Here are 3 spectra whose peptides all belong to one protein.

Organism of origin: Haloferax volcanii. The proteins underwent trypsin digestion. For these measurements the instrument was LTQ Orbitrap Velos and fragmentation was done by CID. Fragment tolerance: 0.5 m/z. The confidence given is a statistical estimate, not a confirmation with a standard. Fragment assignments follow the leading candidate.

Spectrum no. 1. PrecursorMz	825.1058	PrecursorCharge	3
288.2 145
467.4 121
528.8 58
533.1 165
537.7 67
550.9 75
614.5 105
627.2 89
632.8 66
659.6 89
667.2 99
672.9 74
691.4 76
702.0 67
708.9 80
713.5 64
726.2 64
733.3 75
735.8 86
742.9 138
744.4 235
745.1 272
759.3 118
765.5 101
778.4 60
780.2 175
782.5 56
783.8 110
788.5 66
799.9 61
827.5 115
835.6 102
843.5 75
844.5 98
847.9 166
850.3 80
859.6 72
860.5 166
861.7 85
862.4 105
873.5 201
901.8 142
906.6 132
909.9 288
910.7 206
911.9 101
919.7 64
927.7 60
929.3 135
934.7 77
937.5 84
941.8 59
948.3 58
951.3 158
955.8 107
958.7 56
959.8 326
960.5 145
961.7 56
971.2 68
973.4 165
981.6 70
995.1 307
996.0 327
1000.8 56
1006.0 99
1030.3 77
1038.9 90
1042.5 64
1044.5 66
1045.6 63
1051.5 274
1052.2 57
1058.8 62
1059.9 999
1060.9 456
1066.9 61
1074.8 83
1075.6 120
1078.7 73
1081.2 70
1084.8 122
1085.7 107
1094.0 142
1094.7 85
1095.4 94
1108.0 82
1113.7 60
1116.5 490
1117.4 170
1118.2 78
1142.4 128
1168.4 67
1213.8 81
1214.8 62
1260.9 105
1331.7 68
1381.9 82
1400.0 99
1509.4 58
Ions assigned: y2 (288.2), y7 (860.5), y8 (973.4), y9 (1074.8), y11 (1331.7), y14++ (859.6), y15++ (909.9), y16++ (959.8), y17++ (995.1), y18++ (1059.9), y19++ (1116.5), b11 (1213.8), b19++ (1094.0), y5-H2O (614.5), y7-NH3 (843.5), b19-H2O++ (1084.8), y7 iso1 (861.7), b11 iso1 (1214.8)
Best match: EIIEAVTERTAWTLNNSKEIR
Estimated probability: 99%
Alternatives: n/a

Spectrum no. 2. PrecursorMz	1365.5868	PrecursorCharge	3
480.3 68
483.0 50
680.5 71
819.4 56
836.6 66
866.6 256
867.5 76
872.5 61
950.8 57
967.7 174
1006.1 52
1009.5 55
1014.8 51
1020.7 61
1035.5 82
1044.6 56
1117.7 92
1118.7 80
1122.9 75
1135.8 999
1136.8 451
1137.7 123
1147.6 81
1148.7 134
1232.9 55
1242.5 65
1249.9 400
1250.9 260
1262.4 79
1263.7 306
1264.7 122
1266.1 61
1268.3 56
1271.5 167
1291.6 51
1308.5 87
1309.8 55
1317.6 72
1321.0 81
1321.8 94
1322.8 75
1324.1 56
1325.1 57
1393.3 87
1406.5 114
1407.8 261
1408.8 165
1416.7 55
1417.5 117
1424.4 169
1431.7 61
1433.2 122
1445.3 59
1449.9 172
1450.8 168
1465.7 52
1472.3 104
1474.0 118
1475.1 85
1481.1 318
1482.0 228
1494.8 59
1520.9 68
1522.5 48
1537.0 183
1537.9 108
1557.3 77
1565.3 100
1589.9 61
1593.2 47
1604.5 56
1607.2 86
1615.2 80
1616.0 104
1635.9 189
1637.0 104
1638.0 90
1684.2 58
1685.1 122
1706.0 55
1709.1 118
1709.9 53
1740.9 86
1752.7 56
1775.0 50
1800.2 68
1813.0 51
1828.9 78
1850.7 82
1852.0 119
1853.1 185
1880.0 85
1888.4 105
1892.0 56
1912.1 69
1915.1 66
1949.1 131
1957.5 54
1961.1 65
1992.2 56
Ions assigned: y4 (480.3), y6 (680.5), y8 (866.6), y9 (967.7), y11 (1135.8), y12 (1249.9), y13 (1321.0), y14 (1407.8), y15 (1537.0), y22++ (1122.9), y27++ (1416.7), b7 (872.5), b8 (1035.5), b9 (1148.7), b10 (1263.7), b12 (1449.9), b13 (1635.9), b15 (1852.0), b36++ (1961.1), y10-H2O (1020.7), y11-H2O (1117.7), y12-NH3 (1232.9), b16-NH3 (1892.0), y8 iso1 (867.5), y11-H2O iso1 (1118.7), y11 iso1 (1136.8), y12 iso1 (1250.9), b10 iso1 (1264.7), y14 iso1 (1408.8), b12 iso1 (1450.8), y15 iso1 (1537.9), b13 iso1 (1637.0)
Best match: AQDEYQHYIDGEWTDGTGDETFESANPATGESLGTFR
Estimated probability: 99%
Alternatives: n/a

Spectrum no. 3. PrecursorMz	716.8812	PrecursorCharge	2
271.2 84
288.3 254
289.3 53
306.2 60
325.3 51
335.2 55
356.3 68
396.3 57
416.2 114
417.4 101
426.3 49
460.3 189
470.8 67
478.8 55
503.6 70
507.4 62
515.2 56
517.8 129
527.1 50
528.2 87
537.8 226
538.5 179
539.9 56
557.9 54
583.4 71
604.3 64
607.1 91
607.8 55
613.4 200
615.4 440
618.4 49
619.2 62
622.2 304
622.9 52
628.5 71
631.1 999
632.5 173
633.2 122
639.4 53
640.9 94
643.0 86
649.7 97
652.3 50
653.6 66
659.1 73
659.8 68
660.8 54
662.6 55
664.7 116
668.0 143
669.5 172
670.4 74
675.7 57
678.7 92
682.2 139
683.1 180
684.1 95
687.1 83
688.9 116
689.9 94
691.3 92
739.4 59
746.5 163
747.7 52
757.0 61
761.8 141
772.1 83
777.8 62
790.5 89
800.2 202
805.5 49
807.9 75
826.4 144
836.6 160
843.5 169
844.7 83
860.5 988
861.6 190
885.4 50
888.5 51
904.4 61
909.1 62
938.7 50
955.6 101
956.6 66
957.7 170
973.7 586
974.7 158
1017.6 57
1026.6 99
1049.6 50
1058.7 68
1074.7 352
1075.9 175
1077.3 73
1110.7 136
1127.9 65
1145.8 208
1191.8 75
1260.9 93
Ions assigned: y2 (288.3), y5 (632.5), y6 (746.5), y7 (860.5), y8 (973.7), y9 (1074.7), y9++ (537.8), y10 (1260.9), y10++ (631.1), b4 (460.3), b8 (888.5), b10 (1145.8), y5-NH3 (615.4), y7-NH3 (843.5), y8-H2O (955.6), y10-H2O++ (622.2), b6-H2O (669.5), y7-NH3 iso1 (844.7), y7 iso1 (861.6), y8 iso1 (974.7), y9 iso1 (1075.9)
Best match: TAWTLNNSKEIR
Estimated probability: 99%
Alternatives: n/a

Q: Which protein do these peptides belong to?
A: Aldehyde dehydrogenase family protein (FQA18_03455, A0A558GDX4).

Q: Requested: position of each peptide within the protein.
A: AQDEYQHYIDGEWTDGTGDETFESANPATGESLGTFR (2-38), EIIEAVTERTAWTLNNSKEIR (473-493), TAWTLNNSKEIR (482-493).

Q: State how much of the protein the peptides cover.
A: Residue count: 58 covered of 508 total (11%).